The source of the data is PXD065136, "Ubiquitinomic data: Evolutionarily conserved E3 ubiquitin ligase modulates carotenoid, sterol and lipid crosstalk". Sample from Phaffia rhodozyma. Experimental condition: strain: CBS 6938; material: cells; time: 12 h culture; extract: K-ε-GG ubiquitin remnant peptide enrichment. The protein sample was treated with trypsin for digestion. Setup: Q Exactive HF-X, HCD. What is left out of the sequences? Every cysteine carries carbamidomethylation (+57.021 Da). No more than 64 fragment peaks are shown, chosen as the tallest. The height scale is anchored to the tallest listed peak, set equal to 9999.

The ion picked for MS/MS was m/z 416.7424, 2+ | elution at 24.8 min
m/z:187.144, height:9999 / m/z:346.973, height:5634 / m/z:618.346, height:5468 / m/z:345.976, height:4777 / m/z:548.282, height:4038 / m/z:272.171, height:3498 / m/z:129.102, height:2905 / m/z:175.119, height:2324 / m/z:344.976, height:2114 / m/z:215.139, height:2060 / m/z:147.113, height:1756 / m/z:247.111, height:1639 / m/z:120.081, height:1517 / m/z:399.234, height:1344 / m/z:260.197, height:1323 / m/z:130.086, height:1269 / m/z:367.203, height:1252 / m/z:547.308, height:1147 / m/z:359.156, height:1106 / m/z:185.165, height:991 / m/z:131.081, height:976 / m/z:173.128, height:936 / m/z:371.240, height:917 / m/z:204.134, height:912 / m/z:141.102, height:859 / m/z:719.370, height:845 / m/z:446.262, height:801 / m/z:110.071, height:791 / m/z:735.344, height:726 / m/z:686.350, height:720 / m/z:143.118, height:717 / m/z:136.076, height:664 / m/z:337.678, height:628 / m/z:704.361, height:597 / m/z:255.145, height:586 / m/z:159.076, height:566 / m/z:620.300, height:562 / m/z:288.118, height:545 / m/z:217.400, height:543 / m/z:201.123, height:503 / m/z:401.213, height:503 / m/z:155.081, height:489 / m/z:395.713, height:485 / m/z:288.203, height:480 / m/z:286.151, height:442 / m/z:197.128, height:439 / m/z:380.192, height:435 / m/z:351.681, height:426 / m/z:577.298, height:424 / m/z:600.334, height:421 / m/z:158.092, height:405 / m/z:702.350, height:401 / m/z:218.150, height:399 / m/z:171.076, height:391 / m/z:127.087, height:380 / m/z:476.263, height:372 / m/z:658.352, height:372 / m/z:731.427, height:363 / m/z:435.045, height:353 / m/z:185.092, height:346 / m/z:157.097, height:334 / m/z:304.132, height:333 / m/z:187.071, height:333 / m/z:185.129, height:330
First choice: TLATGEIK [near certain]
Modified residues: none
Molecular formula: C36H65N9O13
Calculated mass: 831.4702 Da
Matched intensity: 37%
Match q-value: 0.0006
Taxon: Phaffia rhodozyma
Measured neutral mass: 831.470 Da
Order not shown by the fragments: G5-E6
Matched peaks: 187.144: a2, 618.346: y6, 129.102: y1-18, 215.139: b2, 147.113: y1, 260.197: y2, 130.086: y1-17, 547.308: y5, 359.156: internal ATGE, 446.262: y4, 288.118: internal TGE, 197.128: b2-18, 600.334: y6-18, 731.427: y7